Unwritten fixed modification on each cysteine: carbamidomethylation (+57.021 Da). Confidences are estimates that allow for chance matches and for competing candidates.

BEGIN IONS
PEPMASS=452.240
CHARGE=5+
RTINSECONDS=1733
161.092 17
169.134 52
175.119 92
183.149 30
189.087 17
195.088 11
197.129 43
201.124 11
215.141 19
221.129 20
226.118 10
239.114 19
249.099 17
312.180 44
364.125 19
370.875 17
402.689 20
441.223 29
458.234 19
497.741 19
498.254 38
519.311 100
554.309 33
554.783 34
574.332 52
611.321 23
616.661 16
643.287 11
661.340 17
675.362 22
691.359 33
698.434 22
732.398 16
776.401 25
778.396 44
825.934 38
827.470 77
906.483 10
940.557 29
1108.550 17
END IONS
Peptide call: ATTHPVVSDKLSDKSHIEHR
ID confidence: 99%
Elemental formula: C96H157N31O32; Calculated mass: 2256.1611 Da; Bonds covered: 12 of 19; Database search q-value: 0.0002
Fragment annotation: {"y1 +R": 175.12, "y2 +H": 312.18, "y3 +E": 441.22, "y4 +I": 554.31, "y5 +H": 691.36, "y6 +S": 778.40, "y7 +K": 906.48, "y9 +SD": 1108.55, "y9 2+": 554.78, "y10 2+ +L": 611.32, "y11 2+ +K": 675.36, "y13 2+ +SD": 776.40, "y14 2+ +V": 825.93, "PVVSD internal": 498.25}

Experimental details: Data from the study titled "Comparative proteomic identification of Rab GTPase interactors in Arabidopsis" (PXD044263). The sample was obtained from Arabidopsis thaliana. Recorded for this sample: strain: Col-0; material: roots; treatment: naphthyl acetic acid; dose: 5 µM; time: 3 days after treatment (17 days growth); medium: 0.3x Murashige and Skoog, 1% sucrose, liquid; extract: anti-GFP co-immunoprecipitation of crosslinked microsomes. Enzymatic digestion was performed using trypsin. What were the spectra measured on? Q Exactive.